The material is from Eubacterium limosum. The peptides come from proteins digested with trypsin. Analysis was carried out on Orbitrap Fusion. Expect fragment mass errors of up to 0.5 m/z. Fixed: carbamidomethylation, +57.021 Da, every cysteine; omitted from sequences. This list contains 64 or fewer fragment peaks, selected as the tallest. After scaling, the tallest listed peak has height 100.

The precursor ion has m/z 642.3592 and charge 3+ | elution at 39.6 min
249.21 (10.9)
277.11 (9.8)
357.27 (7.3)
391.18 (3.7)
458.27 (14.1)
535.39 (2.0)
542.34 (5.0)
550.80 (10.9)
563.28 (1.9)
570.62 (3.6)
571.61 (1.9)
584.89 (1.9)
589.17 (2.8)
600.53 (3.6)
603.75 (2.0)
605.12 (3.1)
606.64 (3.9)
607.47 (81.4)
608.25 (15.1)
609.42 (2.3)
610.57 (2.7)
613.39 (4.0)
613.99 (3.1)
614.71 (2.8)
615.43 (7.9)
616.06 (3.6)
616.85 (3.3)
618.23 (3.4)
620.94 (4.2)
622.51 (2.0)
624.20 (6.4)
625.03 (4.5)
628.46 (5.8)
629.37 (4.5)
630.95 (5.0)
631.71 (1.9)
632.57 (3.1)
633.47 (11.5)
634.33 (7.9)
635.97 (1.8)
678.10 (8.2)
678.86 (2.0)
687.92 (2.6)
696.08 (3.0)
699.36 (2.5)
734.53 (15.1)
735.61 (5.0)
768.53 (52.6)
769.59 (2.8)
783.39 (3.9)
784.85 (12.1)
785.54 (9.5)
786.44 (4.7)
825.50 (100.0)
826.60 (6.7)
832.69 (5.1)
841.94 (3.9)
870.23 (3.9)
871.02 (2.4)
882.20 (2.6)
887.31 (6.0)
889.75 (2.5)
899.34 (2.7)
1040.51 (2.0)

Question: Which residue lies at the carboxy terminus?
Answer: Lysine, i.e. K.

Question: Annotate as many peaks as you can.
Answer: 357.27 = y3; 458.27 = y4; 542.34 = b5; 613.39 = b6; 678.10 = b15 2+; 699.36 = y7; 734.53 = b16 2+; 768.53 = y8-H2O; 769.59 = y8-H2O isotope; 783.39 = b8; 784.85 = b17 2+ or y17 2+; 841.94 = y18 2+; 1040.51 = b11

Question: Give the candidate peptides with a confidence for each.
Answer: LEDALAGIDAAVSAGLTPLK
Confidence: very strong